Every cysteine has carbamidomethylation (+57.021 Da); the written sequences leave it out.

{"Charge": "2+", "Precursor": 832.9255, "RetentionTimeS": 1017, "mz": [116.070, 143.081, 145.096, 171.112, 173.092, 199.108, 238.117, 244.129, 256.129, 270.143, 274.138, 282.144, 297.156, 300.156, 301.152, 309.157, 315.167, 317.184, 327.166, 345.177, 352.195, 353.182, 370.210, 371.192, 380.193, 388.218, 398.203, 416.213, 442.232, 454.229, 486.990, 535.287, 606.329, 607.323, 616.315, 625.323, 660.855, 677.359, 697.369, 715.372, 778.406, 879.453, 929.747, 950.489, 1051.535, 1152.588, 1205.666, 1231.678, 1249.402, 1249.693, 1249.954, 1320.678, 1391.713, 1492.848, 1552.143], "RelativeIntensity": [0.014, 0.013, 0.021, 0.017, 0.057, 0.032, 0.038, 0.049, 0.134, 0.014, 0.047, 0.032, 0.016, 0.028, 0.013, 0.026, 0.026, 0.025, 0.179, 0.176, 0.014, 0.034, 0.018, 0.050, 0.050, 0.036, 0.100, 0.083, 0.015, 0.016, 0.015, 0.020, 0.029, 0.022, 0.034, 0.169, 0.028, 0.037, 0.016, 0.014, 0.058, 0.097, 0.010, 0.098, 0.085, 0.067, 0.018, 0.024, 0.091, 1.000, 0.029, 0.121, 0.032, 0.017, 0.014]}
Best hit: ATTAAPTTATTAASTTAR
Confidence: 99%
Molecular formula: C67H117N21O28; Mass error: -0.7 ppm; Protein: Mucin-like protein 1 (MUCL1, Q96DR8); Residues: 53-70; Species: Homo sapiens; Measured neutral mass: 1663.836 Da; Residues whose order the peaks leave open: A1-T2, S14-R18
Peak labels: 143.08 [int(AA)], 145.10 [a2], 171.11 [int(PT-28)], 173.09 [b2], 199.11 [int(PT)], 244.13 [int(TAA)], 256.13 [b3-18], 270.14 [int(APT)], 274.14 [b3], 282.14 [int(PTT-18)], 300.16 [int(PTT)], 317.18 [a4], 327.17 [b4-18], 345.18 [b4], 371.19 [int(APTT)], 388.22 [a5], 398.20 [b5-18], 416.21 [b5], 535.29 [y5], 606.33 [y6], 616.32 [y13-18^2+], 625.32 [y13^2+], 677.36 [y7], 778.41 [y8], 879.45 [y9], 950.49 [y10], 1051.54 [y11], 1152.59 [y12], 1320.68 [y14], 1391.71 [y15]

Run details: Source species: Homo sapiens. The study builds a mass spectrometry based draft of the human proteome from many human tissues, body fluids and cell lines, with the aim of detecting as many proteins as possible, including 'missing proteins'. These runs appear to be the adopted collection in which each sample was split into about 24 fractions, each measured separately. MS/MS fragmentation: HCD.